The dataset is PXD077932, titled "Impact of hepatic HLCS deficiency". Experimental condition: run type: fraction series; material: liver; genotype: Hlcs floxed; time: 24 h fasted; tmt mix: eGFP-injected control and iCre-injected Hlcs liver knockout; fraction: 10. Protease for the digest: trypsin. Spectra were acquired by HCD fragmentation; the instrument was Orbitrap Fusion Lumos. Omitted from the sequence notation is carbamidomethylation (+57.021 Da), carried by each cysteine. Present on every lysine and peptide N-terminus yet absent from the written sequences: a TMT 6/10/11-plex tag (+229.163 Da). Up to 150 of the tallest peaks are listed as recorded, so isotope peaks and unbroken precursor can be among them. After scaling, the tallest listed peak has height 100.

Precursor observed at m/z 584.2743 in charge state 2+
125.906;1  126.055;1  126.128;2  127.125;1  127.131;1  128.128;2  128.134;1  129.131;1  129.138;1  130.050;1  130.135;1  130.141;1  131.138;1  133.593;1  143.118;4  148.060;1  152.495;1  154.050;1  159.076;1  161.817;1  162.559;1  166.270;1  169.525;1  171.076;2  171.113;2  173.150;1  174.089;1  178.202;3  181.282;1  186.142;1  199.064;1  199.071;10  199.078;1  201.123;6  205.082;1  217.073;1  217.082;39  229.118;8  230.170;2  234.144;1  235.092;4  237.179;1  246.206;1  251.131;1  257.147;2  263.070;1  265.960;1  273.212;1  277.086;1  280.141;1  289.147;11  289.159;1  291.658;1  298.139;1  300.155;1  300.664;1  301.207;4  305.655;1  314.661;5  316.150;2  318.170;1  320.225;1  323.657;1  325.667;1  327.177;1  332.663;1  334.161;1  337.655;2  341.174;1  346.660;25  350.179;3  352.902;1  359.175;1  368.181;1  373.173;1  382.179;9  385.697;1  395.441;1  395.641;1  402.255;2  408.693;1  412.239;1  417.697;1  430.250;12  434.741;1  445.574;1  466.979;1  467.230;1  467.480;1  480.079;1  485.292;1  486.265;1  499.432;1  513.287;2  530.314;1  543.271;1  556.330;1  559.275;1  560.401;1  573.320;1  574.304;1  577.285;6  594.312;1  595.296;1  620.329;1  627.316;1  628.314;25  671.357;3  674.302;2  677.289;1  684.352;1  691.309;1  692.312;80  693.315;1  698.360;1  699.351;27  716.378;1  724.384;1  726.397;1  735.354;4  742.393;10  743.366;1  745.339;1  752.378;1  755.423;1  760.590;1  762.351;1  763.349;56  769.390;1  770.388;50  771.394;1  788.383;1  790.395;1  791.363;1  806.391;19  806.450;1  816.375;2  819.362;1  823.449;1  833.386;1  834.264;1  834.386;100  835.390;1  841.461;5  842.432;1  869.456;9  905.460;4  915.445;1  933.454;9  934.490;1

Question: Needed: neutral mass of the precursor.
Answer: 1166.534 Da [(m/z − 1.00728) × 2].

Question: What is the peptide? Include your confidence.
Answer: AEM(ox)DAAVES
Estimated probability: 99%

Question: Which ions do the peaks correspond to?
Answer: 235.09 y2, 334.16 y3, 301.21 b1, 430.25 b2, 577.29 b3, 692.31 b4, 763.35 b5, 834.39 b6, 933.45 b7, 217.08 y2-H2O, 316.15 y3-H2O, 412.24 b2-H2O, 513.29 b3-CH4SO, 559.28 b3-H2O, 628.31 b4-CH4SO, 674.30 b4-H2O, 699.35 b5-CH4SO, 745.34 b5-H2O, 770.39 b6-CH4SO, 816.38 b6-H2O, 869.46 b7-CH4SO, 915.45 b7-H2O, 273.21 a1, 402.26 a2, 735.35 a5, 806.39 a6, 905.46 a7, 143.12 int AV-CO, 171.11 int AV, 201.12 int VE-CO, 229.12 int VE, 263.07 int M(ox)D, 277.09 int EM(ox), 300.16 int AVE, 230.17 whole tag, 126.13 reporter ion, 127.13 reporter ion, 127.13 reporter ion, 128.13 reporter ion, 128.13 reporter ion, 129.13 reporter ion, 129.14 reporter ion, 130.14 reporter ion, 130.14 reporter ion, 131.14 reporter ion, 693.32 b4 isotope, 771.39 b6-CH4SO isotope, 835.39 b6 isotope